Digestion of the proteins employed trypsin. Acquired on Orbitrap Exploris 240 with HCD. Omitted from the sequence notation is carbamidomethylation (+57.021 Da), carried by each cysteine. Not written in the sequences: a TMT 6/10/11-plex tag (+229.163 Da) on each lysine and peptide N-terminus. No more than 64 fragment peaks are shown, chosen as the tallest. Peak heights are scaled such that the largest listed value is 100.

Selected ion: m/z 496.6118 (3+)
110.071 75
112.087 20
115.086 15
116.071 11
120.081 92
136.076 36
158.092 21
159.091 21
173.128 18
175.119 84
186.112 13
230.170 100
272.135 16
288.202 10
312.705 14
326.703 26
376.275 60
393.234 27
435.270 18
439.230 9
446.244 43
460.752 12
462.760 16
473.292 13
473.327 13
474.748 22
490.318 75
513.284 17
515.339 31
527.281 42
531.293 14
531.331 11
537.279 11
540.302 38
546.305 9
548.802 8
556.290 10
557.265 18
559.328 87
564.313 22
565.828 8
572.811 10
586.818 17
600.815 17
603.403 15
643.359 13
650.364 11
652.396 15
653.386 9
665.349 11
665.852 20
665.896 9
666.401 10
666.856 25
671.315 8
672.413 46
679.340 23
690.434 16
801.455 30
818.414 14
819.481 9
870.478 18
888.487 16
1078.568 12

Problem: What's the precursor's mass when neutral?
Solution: 1486.814 Da [(m/z − 1.00728) × 3].

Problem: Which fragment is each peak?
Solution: 112.087: immonium R-NH3 | 120.081: immonium F | 136.076: immonium Y | 158.092: y1-NH3 | 175.119: y1 | 230.170: whole tag | 288.202: y2 | 393.234: b1 | 435.270: y3 | 462.760: b5 2+ | 527.281: b6 2+ | 540.302: b2 | 546.305: y4-H2O | 564.313: y4 | 600.815: b7 2+ | 653.386: b3 | 679.340: y5 | 818.414: y6-NH3 | 1078.568: y8-NH3

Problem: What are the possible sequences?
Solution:
1. YFIRDEFLR (0.99)

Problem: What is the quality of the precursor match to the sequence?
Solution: Taking 496.6118 as the calculated m/z, the error equals 0.0 ppm.

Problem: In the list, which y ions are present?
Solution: y1, y2, y3, y4 and y5.

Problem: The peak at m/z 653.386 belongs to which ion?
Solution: The peak at m/z 653.386 comes from b3, that is, the first 3 residues (YFI), charge 1+.

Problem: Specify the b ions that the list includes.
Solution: b1, b2, b3, b5, b6 and b7.